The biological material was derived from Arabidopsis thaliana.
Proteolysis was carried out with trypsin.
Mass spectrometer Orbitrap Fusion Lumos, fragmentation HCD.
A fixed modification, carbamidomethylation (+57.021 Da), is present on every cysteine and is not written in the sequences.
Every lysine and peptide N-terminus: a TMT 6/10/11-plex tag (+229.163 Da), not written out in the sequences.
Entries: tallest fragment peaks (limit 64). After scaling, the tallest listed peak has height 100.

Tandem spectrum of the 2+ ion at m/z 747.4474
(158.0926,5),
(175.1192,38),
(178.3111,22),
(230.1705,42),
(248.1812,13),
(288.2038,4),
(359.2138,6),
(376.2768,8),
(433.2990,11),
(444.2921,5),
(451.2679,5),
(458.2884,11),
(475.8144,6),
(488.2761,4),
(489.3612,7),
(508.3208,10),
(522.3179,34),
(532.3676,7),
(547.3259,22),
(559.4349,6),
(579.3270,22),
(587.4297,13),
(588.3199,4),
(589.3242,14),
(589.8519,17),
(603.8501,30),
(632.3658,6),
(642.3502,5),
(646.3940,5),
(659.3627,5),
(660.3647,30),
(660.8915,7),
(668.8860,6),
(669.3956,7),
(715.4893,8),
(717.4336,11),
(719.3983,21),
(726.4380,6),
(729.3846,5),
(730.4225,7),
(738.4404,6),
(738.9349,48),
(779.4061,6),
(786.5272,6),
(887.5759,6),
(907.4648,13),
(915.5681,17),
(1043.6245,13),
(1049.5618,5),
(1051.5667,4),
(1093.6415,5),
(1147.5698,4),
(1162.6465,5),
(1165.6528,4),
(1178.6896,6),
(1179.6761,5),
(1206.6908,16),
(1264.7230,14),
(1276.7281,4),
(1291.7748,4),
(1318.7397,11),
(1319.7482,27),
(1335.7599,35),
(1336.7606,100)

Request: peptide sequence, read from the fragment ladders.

The 2+ precursor ion, m/z 747.4474, has neutral mass 1492.880 Da.

y ladder from the C-terminus, baseline water + proton = 19.018:
y1 175.1192: +156.1014 = R
y2 288.2038: +113.0846 = L/I
y3 451.2679: +163.0641 = Y
y4 579.3270: +128.0591 = Q
y6 779.4061: +200.0791 = a gap that could be A + E
y7 907.4648: +128.0587 = Q
Subtract the last y ion from the whole peptide (MH+): 586.42 = K(+229.16) with the terminal +229.16

b series, reading in from the N-terminus, initial value a proton (1.007):
b1 587.4297: +586.4224 = K(+229.16) with the terminal +229.16
b2 715.4893: +128.0596 = Q
b3 786.5272: +71.0379 = A
b4 915.5681: +129.0409 = E
b5 1043.6245: +128.0564 = Q
b6 1206.6908: +163.0663 = Y
From: last b ion; to: whole peptide (MH+ - H2O); difference: 269.19 = a gap that could be L/I + R

Answer: the peptide is KQAEQYLR, with calculated mass 1492.877 Da. The steps do not tell L from I, so the letters chosen there are not shown by the ladders.

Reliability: confident
Fragment matches: 175.12 = y1 | 288.20 = y2 | 451.27 = y3 | 579.33 = y4 | 779.41 = y6 | 907.46 = y7 | 587.43 = b1 | 715.49 = b2 | 786.53 = b3 | 915.57 = b4 | 458.29 = b4++ | 1043.62 = b5 | 522.32 = b5++ | 1206.69 = b6 | 603.85 = b6++ | 158.09 = y1-NH3 | 559.43 = a1 | 887.58 = a4 | 1178.69 = a6 | 738.44 = p-H2O++ | 738.93 = p-NH3++ | 230.17 = intact tag